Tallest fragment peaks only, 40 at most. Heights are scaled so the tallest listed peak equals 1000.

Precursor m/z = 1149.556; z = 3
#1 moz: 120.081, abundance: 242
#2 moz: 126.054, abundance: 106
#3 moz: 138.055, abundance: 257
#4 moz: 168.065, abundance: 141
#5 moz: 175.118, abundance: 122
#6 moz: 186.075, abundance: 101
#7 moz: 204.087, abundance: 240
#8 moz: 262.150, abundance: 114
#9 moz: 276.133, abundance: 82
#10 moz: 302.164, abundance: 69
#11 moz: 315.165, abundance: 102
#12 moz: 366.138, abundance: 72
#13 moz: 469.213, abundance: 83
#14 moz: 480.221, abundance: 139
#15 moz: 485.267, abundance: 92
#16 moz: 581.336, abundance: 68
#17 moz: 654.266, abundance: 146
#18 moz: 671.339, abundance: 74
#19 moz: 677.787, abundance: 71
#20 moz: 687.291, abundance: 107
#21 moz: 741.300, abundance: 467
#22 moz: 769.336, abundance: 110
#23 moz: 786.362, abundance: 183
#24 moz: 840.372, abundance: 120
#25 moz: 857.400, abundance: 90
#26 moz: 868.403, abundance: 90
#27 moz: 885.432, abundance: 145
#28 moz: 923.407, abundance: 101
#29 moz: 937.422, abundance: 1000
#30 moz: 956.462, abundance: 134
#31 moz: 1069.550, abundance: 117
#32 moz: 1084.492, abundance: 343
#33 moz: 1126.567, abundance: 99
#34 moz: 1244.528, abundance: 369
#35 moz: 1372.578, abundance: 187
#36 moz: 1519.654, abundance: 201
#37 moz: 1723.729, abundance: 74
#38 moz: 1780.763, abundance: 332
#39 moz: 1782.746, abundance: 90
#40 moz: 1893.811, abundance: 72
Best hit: VDSNQELVALGLSNLIGGFFQC[Carbamidomethyl]FPVSC[Propionamide]SMSR (75%)
Precursor neutral mass: 3445.646 Da
Explained peaks: 120.081 [immonium F]; 175.118 [y1]; 262.150 [y2]; 276.133 [int FQ]; 315.165 [int LSN]; 469.213 [y8^2]; 480.221 [y4]; 654.266 [y5]; 677.787 [y11-H2O^2]; 741.300 [y6]; 769.336 [b7-NH3]; 786.362 [b7]; 840.372 [y7]; 868.403 [b8-NH3]; 885.432 [b8]; 937.422 [y8]; 956.462 [b9]; 1069.550 [b10]; 1084.492 [y9]; 1126.567 [b11]; 1244.528 [y10]; 1372.578 [y11]; 1519.654 [y12]; 1723.729 [y14]; 1780.763 [y15]; 1893.811 [y16]

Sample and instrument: Derived from Mus musculus. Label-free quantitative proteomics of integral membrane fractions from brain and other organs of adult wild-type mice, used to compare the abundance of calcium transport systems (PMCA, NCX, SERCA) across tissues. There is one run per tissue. Proteins were digested with trypsin.